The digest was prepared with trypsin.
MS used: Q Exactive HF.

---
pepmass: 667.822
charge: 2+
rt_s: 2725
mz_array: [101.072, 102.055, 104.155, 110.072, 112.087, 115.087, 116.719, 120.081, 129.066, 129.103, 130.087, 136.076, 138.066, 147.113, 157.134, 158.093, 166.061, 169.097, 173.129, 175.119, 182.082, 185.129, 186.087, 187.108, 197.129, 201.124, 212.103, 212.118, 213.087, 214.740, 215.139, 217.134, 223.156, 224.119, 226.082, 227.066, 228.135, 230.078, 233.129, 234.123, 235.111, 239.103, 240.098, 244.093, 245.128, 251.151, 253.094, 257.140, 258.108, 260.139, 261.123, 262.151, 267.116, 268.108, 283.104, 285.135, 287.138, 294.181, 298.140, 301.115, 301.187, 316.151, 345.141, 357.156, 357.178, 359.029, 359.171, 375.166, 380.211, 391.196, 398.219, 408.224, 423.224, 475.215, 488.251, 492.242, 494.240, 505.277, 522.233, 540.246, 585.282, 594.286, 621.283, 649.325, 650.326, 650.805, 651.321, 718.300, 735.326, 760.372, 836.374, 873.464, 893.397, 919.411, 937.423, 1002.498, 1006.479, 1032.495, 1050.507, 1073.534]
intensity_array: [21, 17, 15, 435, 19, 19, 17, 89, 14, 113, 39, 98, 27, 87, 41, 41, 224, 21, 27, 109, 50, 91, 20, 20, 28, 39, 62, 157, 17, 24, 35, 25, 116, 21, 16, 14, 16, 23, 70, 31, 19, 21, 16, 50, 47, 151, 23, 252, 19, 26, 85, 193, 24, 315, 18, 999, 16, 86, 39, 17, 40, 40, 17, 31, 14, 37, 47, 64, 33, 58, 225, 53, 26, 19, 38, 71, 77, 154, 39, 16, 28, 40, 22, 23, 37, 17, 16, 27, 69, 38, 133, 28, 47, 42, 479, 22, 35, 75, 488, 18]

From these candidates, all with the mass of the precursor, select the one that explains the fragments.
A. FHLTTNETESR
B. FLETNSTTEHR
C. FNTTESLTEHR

Best fit: A

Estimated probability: 99%
Labelled peaks: 285.14 b2, 1050.51 y9, 937.42 y8, 110.07 imm H, 257.14 a2, 398.22 b3, 262.15 y2, 251.15 internal HL, 836.37 y7, 223.16 internal HL-CO, 175.12 y1, 120.08 imm F, 1032.50 y9-H2O, 492.24 y4, 735.33 y6, 391.20 y3, 244.09 internal NE, 245.13 y2-NH3, 919.41 y8-H2O, 158.09 y1-NH3, 594.29 y10^2, 215.14 internal LT, 380.21 b3-H2O, 585.28 y10-H2O^2, 197.13 internal LT-H2O, 718.30 y6-NH3, 621.28 y5, 475.22 y4-NH3, 112.09 imm R-NH3, 345.14 internal TNE, 102.06 imm E, 226.08 internal NE-H2O